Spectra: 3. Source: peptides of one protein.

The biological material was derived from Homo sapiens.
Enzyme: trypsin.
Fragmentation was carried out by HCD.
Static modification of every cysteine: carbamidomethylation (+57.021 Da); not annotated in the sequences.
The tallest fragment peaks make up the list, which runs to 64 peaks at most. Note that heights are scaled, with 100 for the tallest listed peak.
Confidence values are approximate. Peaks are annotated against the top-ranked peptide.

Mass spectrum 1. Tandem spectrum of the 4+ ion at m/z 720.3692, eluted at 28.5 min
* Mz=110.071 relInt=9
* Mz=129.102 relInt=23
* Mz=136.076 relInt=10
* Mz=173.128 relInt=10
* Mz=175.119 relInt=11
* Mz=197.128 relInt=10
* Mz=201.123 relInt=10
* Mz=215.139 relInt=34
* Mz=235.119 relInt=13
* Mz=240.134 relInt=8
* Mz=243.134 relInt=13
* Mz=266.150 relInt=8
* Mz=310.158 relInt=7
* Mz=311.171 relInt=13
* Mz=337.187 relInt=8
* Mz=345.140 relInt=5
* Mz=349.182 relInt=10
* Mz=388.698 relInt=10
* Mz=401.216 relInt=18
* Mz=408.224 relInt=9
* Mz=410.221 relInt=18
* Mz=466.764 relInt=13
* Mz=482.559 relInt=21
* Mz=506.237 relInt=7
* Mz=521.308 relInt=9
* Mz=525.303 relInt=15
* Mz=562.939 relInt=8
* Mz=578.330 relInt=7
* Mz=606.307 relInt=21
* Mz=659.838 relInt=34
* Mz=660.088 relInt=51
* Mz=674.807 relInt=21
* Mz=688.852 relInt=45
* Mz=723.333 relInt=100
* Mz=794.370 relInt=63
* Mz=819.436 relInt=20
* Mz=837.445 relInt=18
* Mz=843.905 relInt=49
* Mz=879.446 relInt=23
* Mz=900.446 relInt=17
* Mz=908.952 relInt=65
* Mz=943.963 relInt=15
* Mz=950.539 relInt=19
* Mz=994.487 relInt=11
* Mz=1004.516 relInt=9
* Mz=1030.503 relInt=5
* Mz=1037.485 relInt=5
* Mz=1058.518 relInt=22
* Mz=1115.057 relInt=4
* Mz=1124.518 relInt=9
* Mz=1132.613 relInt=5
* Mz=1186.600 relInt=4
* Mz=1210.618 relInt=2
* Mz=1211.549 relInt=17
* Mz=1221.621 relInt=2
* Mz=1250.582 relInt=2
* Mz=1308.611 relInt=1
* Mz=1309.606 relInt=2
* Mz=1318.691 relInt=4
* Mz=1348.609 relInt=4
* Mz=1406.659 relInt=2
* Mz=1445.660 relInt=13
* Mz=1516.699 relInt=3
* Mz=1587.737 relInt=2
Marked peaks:
| m/z | ion |
|---|---|
| 175.119 | y1 +R |
| 349.182 | y3 +SS |
| 388.698 | y7++ |
| 1037.485 | y10 +SSS |
| 1124.518 | y11 +S |
| 1211.549 | y12 +S |
| 1348.609 | y13 +H |
| 674.807 | y13++ |
| 1445.660 | y14 +P |
| 723.333 | y14++ |
| 482.559 | y14+++ |
| 1516.699 | y15 +A |
| 506.237 | y15+++ |
| 1587.737 | y16 +A |
| 794.370 | y16++ |
| 843.905 | y17++ +V |
| 562.939 | y17+++ |
| 900.446 | y18++ +L |
| 943.963 | y19++ +S |
| 994.487 | y20++ +T |
| 1058.518 | y22++ +GA |
| 1115.057 | y23++ +I |
| 1221.621 | y26++ +AAA |
| 879.446 | y28+++ +PP |
| 659.838 | y28++++ |
| 243.134 | b2 +EL |
| 215.139 | a2 |
| 173.128 | internal SL-CO |
| 201.123 | internal SL |
| 235.119 | internal PH |
| 240.134 | internal PAA |
| 266.150 | internal PPA |
| 311.171 | internal PAAA |
| 337.187 | internal PPAA |
| 408.224 | internal PPAAA |
| 521.308 | internal PPAAAI |
| 110.071 | H immonium |
| 660.088 | y28++++ isotope |
Top candidate: ELPPAAAIGATSLVAAPHSSSSSPSKDSSR
Chance of being right: 99%

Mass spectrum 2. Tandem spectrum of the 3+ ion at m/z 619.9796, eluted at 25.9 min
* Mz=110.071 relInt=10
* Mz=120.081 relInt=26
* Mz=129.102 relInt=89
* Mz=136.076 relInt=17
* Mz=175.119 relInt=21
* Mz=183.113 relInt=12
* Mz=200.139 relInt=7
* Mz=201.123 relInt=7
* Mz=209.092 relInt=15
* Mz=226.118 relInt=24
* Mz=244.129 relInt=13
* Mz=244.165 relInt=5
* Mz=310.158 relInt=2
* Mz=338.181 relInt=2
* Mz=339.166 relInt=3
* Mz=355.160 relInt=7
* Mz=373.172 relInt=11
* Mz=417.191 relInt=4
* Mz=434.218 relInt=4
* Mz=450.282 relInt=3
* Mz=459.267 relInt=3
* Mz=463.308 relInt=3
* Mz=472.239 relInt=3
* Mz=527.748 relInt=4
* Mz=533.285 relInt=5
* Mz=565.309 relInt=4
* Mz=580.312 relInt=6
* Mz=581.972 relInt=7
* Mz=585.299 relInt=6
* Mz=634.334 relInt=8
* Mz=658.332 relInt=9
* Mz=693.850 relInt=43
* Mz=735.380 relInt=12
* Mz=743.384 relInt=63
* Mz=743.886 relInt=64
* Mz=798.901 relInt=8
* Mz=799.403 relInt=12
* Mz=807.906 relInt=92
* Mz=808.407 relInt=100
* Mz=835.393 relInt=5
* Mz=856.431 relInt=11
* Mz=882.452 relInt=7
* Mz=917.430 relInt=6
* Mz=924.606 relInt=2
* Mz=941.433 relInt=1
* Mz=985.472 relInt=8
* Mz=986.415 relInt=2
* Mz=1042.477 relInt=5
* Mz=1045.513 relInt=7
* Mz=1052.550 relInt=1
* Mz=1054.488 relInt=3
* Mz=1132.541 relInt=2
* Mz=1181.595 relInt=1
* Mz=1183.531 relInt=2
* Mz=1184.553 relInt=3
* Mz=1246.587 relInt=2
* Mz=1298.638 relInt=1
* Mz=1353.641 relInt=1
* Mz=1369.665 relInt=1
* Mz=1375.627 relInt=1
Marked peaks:
| m/z | ion |
|---|---|
| 175.119 | y1 +R |
| 434.218 | y3 +CV |
| 533.285 | y4 +V |
| 634.334 | y5 +T |
| 735.380 | y6 +T |
| 882.452 | y7 +F |
| 1045.513 | y8 +Y |
| 658.332 | y10++ +NR |
| 693.850 | y11++ +A |
| 743.384 | y12++ +V |
| 807.906 | y13++ +E |
| 244.129 | b2 +DK |
| 373.172 | b3 +E |
| 472.239 | b4 +V |
| 417.191 | y3-NH3 |
| 1298.638 | y10-NH3 |
| 1369.665 | y11-NH3 |
| 798.901 | y13-H2O++ |
| 226.118 | b2-H2O |
| 355.160 | b3-H2O |
| 183.113 | internal TV-H2O |
| 201.123 | internal TV |
| 120.081 | F immonium |
| 136.076 | Y immonium |
| 743.886 | y12++ isotope |
| 799.403 | y13-H2O++ isotope |
| 808.407 | y13++ isotope |
Top candidate: DKEVANRYFTTVCVR
Chance of being right: 99%

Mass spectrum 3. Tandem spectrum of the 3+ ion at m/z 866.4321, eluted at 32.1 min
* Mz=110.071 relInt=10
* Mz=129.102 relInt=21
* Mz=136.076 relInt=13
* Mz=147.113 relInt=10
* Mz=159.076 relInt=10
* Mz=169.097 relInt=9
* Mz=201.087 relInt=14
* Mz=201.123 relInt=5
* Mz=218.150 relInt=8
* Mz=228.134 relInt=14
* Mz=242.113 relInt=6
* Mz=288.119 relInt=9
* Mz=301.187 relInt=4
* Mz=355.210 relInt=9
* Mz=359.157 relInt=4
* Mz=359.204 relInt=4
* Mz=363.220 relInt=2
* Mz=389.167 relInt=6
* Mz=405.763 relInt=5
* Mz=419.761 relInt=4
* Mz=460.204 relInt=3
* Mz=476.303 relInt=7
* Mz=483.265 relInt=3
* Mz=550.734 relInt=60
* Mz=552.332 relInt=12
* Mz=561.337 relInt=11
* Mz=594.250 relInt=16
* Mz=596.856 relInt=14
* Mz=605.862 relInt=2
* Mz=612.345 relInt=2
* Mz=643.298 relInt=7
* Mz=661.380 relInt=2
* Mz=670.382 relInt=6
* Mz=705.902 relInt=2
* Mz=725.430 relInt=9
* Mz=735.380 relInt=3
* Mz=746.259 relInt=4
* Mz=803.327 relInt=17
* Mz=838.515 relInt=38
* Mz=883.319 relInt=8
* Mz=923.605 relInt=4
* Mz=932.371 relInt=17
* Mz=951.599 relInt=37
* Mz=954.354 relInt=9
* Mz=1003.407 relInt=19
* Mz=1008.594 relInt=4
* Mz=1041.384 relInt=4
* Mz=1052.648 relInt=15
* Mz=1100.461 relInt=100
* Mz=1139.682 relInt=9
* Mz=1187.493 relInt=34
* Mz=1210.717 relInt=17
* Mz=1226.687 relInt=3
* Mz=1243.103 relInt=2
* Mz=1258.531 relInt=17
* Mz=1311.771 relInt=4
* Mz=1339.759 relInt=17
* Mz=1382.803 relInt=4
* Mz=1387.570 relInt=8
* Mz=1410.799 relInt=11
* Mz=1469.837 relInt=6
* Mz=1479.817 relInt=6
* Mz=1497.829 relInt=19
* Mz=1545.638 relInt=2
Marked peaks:
| m/z | ion |
|---|---|
| 147.113 | y1 +K |
| 218.150 | y2 +A |
| 355.210 | y3 +H |
| 483.265 | y4 +Q |
| 643.298 | y5 +C |
| 803.327 | y6 +C |
| 932.371 | y7 +E |
| 1003.407 | y8 +A |
| 1100.461 | y9 +P |
| 550.734 | y9++ |
| 1187.493 | y10 +S |
| 594.250 | y10++ |
| 1258.531 | y11 +A |
| 1387.570 | y12 +E |
| 1545.638 | y14 +SA |
| 228.134 | b2 +IN |
| 612.345 | b5 +LDR |
| 725.430 | b6 +L |
| 363.220 | b6++ |
| 838.515 | b7 +I |
| 419.761 | b7++ |
| 951.599 | b8 +I |
| 476.303 | b8++ |
| 1052.648 | b9 +T |
| 1139.682 | b10 +S |
| 1210.717 | b11 +A |
| 605.862 | b11++ |
| 1339.759 | b12 +E |
| 670.382 | b12++ |
| 1410.799 | b13 +A |
| 705.902 | b13++ |
| 1497.829 | b14 +S |
| 129.102 | y1-H2O |
| 201.123 | y2-NH3 |
| 561.337 | b10-H2O++ |
| 596.856 | b11-H2O++ |
| 661.380 | b12-H2O++ |
| 1479.817 | b14-H2O |
| 923.605 | a8 |
| 1311.771 | a12 |
| 1382.803 | a13 |
| 1469.837 | a14 |
| 159.076 | internal SA |
| 169.097 | internal PA |
| 201.087 | internal AE |
| 288.119 | internal SAE |
| 359.157 | internal SAEA |
| 389.167 | internal TSAE |
| 746.259 | internal PAECCQ |
| 110.071 | H immonium |
Top candidate: INLDRLIITSAEASPAECCQHAK
Chance of being right: 99%

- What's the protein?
  GTPase-activating protein and VPS9 domain-containing protein 1 (GAPVD1, Q14C86).

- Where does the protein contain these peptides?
  INLDRLIITSAEASPAECCQHAK (53-75), ELPPAAAIGATSLVAAPHSSSSSPSKDSSR (928-957), DKEVANRYFTTVCVR (1241-1255).

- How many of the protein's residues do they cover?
  68 of the 1478 residues, or 5%.